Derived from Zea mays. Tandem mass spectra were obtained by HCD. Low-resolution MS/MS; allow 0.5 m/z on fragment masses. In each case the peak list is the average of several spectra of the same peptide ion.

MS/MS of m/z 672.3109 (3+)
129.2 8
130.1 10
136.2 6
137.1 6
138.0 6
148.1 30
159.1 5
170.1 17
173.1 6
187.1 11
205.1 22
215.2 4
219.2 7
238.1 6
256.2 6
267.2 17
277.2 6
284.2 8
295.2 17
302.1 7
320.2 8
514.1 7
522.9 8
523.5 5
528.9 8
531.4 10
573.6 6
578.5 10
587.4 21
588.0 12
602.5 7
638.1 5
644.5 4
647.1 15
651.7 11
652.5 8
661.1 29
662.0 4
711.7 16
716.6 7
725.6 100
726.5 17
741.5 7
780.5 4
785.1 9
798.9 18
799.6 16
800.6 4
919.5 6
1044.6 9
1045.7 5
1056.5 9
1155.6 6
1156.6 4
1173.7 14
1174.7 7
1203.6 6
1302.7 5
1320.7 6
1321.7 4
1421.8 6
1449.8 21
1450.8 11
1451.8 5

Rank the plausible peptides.
FFVHLREDEFEFVDGE
Confidence in the match: firm, 99%
Competing matches: nothing close

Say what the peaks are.
y(1)-H2O 130.1, y(1) 148.1, y(2)-H2O 187.1, y(2) 205.1, a(2) 267.2, b(2)-H2O 277.2, b(2) 295.2, y(3)-H2O 302.1, y(3) 320.2, b(8)++ 522.9, b(4) 531.4, b(9)-H2O++ 578.5, b(9)++ 587.4, b(5) 644.5, b(10)++ 661.1, b(11)++ 725.6, b(12)++ 798.9, b(8) 1044.6, b(8) 13C 1045.7, b(9)-H2O 1155.6, b(9) 1173.7, b(9) 13C 1174.7, b(10)-H2O 1302.7, b(10) 1320.7, b(10) 13C 1321.7, b(11) 1449.8, b(11) 13C 1450.8

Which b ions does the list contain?
b2, b4, b5, b8, b9, b10, b11 and b12.